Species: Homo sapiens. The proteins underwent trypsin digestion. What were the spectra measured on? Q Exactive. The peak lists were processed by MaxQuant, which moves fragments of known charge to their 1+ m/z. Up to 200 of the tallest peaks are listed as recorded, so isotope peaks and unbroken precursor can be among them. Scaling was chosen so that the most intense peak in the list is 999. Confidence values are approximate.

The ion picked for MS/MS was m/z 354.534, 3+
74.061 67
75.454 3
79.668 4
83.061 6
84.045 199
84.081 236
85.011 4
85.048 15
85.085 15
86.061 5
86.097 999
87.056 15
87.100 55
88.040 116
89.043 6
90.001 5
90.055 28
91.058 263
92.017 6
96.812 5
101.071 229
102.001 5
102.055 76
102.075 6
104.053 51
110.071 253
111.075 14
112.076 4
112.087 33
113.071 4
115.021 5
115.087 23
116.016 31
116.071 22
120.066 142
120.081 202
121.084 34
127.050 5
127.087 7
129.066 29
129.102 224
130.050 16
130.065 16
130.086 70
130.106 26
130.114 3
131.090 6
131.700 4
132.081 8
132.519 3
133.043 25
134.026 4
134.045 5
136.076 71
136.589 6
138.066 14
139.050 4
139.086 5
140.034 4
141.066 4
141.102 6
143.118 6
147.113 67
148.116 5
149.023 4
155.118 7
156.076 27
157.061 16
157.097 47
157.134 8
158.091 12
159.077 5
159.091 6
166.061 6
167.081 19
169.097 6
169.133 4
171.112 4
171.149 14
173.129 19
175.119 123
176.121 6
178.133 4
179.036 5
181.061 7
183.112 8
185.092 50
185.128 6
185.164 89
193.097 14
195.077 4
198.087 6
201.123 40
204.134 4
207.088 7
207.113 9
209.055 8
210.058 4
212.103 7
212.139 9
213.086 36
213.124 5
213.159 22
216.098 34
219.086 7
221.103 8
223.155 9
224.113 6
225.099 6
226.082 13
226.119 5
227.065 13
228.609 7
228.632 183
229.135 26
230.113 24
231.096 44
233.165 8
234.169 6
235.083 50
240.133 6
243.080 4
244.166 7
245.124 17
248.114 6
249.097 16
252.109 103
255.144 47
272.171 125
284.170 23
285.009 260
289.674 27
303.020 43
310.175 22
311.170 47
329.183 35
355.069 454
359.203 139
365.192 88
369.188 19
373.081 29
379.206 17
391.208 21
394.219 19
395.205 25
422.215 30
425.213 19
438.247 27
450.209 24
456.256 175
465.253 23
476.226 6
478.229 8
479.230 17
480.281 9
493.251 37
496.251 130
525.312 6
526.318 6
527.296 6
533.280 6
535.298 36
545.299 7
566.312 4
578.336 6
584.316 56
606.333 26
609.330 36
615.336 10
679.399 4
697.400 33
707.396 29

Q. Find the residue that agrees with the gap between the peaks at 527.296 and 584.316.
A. Here the gap is 57.020, a match for glycine (G) with its residue mass of 57.021.

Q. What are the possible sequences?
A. INHLGAPSPR (0.99)

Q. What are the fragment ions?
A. {"86.097": "imm(L/I)", "87.056": "imm(N)", "87.100": "imm(L/I)+i", "110.071": "imm(H)", "111.075": "imm(H)+i", "112.087": "imm(R-NH3)", "136.589": "y2^2", "158.091": "y1-NH3", "175.119": "y1", "176.121": "y1+i", "226.119": "int(GAP)", "228.632": "y4^2", "229.135": "y4^2+i", "255.144": "y2-NH3", "272.171": "y2", "359.203": "y3", "365.192": "b3", "379.206": "int(HLGA)", "422.215": "int(NHLG)", "438.247": "y4-H2O", "456.256": "y4", "527.296": "y5", "535.298": "b5", "578.336": "a6", "584.316": "y6", "606.333": "b6", "697.400": "y7"}

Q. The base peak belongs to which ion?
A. The peak at m/z 86.097 comes from imm(L/I), that is, the immonium ion of leucine or isoleucine.

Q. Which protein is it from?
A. Protocadherin alpha-C2 (PCDHAC2, Q9Y5I4), residues 79 to 88.